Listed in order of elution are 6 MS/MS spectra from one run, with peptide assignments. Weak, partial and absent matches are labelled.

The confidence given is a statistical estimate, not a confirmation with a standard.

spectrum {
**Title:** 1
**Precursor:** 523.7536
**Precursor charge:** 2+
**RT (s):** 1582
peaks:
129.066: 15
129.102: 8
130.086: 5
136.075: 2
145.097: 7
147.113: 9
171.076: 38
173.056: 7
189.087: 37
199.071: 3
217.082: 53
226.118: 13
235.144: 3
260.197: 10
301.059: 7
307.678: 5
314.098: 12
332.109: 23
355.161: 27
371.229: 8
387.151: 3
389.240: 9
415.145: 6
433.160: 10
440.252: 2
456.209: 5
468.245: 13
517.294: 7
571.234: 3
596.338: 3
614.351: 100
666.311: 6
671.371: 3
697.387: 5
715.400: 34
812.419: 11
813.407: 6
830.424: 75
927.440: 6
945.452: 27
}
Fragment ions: 147.113 is y1 +K; 260.197 is y2 +L; 389.240 is y3 +E; 517.294 is y4 +Q; 614.351 is y5 +P; 307.678 is y5++; 715.400 is y6 +T; 830.424 is y7 +D; 945.452 is y8 +D; 217.082 is b2 +TD; 332.109 is b3 +D; 433.160 is b4 +T; 129.102 is y1-H2O; 130.086 is y1-NH3; 371.229 is y3-H2O; 596.338 is y5-H2O; 697.387 is y6-H2O; 812.419 is y7-H2O; 813.407 is y7-NH3; 927.440 is y8-H2O; 199.071 is b2-H2O; 314.098 is b3-H2O; 415.145 is b4-H2O; 189.087 is a2; 226.118 is int. PQ; 355.161 is int. PQE; 456.209 is int. TPQE; 468.245 is int. PQEL
Likeliest peptide: TDDTPQELK
Match confidence: 0.99

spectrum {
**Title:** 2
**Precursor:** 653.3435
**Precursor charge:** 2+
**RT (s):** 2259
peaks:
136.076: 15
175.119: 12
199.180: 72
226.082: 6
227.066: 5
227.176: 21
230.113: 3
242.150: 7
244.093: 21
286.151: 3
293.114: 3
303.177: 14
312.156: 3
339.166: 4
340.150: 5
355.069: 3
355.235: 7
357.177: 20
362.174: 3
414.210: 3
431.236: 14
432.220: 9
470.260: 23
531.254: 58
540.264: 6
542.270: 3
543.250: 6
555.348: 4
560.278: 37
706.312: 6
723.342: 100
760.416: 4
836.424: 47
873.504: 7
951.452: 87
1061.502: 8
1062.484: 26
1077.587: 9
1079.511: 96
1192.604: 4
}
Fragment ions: 175.119 is y1 +R; 303.177 is y2 +Q; 432.220 is y3 +Q[Deamidated]; 560.278 is y4 +Q; 723.342 is y5 +Y; 362.174 is y5++; 836.424 is y6 +I; 951.452 is y7 +D; 1079.511 is y8 +Q; 540.264 is y8++; 1192.604 is y9 +I; 227.176 is b2 +LI; 355.235 is b3 +Q; 470.260 is b4 +D; 286.151 is y2-NH3; 414.210 is y3-H2O; 542.270 is y4-H2O; 543.250 is y4-NH3; 706.312 is y5-NH3; 1061.502 is y8-H2O; 1062.484 is y8-NH3; 531.254 is y8-H2O++; 199.180 is a2; 242.150 is int. IQ; 244.093 is int. QD; 357.177 is int. IQD; 136.076 is immonium Y
Likeliest peptide: LIQDIYQQ[Deamidated]QR
Match confidence: 0.60
Not ruled out: LIQDIYQ[Deamidated]QQR (prob. 0.40)
The peaks do not settle the modification site.

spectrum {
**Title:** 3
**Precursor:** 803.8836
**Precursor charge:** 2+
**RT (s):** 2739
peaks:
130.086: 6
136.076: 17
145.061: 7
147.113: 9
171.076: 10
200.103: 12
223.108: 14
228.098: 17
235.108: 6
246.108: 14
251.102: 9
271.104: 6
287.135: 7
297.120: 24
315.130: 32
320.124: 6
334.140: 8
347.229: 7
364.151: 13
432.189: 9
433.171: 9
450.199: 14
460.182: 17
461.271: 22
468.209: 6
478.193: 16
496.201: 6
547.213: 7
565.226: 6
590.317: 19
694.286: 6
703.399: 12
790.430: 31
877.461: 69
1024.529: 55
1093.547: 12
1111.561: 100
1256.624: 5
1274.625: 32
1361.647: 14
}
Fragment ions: 147.113 is y1 +K; 347.229 is y3 +TV; 461.271 is y4 +N; 590.317 is y5 +E; 703.399 is y6 +L; 790.430 is y7 +S; 877.461 is y8 +S; 1024.529 is y9 +F; 1111.561 is y10 +S; 1274.625 is y11 +Y; 1361.647 is y12 +S; 145.061 is b2 +SG; 246.108 is b3 +T; 496.201 is b5 +SY; 130.086 is y1-NH3; 1093.547 is y10-H2O; 1256.624 is y11-H2O; 228.098 is b3-H2O; 315.130 is b4-H2O; 478.193 is b5-H2O; 565.226 is b6-H2O; 468.209 is a5; 223.108 is int. SY-CO; 235.108 is int. SF; 251.102 is int. SY; 136.076 is immonium Y
Likeliest peptide: SGTSYSFSSLENTVK
Match confidence: 0.99

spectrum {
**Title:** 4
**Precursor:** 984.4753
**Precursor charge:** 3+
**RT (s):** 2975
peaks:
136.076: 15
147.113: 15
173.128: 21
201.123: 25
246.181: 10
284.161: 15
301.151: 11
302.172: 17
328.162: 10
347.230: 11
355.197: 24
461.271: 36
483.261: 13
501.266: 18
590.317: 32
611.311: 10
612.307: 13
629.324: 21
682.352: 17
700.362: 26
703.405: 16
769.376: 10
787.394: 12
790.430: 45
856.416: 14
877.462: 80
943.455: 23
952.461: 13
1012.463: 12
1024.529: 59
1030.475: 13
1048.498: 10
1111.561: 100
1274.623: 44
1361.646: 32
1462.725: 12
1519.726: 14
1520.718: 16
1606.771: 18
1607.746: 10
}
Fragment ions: 147.113 is y1 +K; 246.181 is y2 +V; 347.230 is y3 +T; 461.271 is y4 +N; 590.317 is y5 +E; 790.430 is y7 +SL; 877.462 is y8 +S; 1024.529 is y9 +F; 1111.561 is y10 +S; 1274.623 is y11 +Y; 1361.646 is y12 +S; 1519.726 is y14 +GT; 1606.771 is y15 +S; 952.461 is y18++ +PSL; 201.123 is b2 +SL; 302.172 is b3 +T; 501.266 is b5 +AQ; 629.324 is b6 +Q; 700.362 is b7 +A; 787.394 is b8 +S; 1048.498 is b11 +SSS; 284.161 is b3-H2O; 355.197 is b4-H2O; 483.261 is b5-H2O; 611.311 is b6-H2O; 682.352 is b7-H2O; 769.376 is b8-H2O; 856.416 is b9-H2O; 943.455 is b10-H2O; 1030.475 is b11-H2O; 173.128 is a2; 301.151 is int. TAQ; 328.162 is int. AQQ; 136.076 is immonium Y; 1520.718 is y14 iso1
Likeliest peptide: SLTAQQASSSSPSLSGTSYSFSSLENTVK
Match confidence: 0.99

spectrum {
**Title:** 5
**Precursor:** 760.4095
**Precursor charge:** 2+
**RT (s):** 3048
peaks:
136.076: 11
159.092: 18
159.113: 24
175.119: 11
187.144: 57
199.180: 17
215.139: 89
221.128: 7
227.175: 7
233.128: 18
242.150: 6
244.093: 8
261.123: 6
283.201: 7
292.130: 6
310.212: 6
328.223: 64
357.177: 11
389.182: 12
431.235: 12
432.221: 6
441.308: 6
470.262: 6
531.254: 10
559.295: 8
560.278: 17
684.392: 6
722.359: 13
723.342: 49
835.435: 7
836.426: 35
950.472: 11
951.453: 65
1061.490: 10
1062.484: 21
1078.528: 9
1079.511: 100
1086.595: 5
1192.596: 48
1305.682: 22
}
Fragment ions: 175.119 is y1 +R; 431.235 is y3 +QQ; 560.278 is y4 +Q[Deamidated]; 723.342 is y5 +Y; 836.426 is y6 +I; 951.453 is y7 +D; 1079.511 is y8 +Q; 1192.596 is y9 +I; 1305.682 is y10 +L; 215.139 is b2 +TL; 328.223 is b3 +L; 441.308 is b4 +I; 684.392 is b6 +QD; 1062.484 is y8-NH3; 531.254 is y8-H2O++; 310.212 is b3-H2O; 187.144 is a2; 199.180 is int. LL-CO; 227.175 is int. LL; 242.150 is int. IQ; 244.093 is int. QD; 357.177 is int. IQD; 470.262 is int. LIQD; 136.076 is immonium Y
Likeliest peptide: TLLIQDIYQ[Deamidated]QQR
Match confidence: 0.40
Not ruled out: TLLIQDIYQQQ[Deamidated]R (prob. 0.30); TLLIQDIYQQ[Deamidated]QR (prob. 0.30)
The peaks do not settle the modification site.

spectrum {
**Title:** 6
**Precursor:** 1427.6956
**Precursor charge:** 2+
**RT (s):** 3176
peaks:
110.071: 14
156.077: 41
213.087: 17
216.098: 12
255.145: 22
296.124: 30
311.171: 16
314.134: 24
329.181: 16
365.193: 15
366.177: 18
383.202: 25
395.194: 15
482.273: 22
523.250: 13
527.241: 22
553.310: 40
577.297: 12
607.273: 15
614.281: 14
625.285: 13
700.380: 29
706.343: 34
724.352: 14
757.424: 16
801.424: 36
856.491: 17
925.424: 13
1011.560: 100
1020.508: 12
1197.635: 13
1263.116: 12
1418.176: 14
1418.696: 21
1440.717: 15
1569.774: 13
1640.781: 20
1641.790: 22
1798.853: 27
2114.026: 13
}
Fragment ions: 156.077 is y1 +H; 255.145 is y2 +V; 383.202 is y3 +Q; 482.273 is y4 +V; 553.310 is y5 +A; 700.380 is y6 +F; 801.424 is y7 +T; 1011.560 is y9 +PI; 1440.717 is y13; 1569.774 is y14 +E; 1640.781 is y15 +A; 1798.853 is y17 +SA; 1263.116 is y24++; 216.098 is b2 +QS; 329.181 is b3 +L; 365.193 is y3-H2O; 366.177 is y3-NH3; 311.171 is b3-H2O; 523.250 is b5-H2O; 625.285 is b6-NH3; 724.352 is b7-NH3; 925.424 is b9-NH3; 1418.176 is p-H2O++; 1418.696 is p-NH3++; 213.087 is int. PD; 296.124 is int. PDT-H2O; 314.134 is int. PDT; 614.281 is int. PDTVNS; 110.071 is immonium H; 1641.790 is y15 iso1
Likeliest peptide: QSLPDTVNSLSAAEDEGQPITFAVQVH with an M+1 precursor
Match confidence: 0.80
Not ruled out: QSLPDTVN[Deamidated]SLSAAEDEGQPITFAVQVH (prob. 0.10)
The 1 Da shift has two readings: isotope or deamidation.

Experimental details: This one is from Homo sapiens. The method of fragmentation was HCD.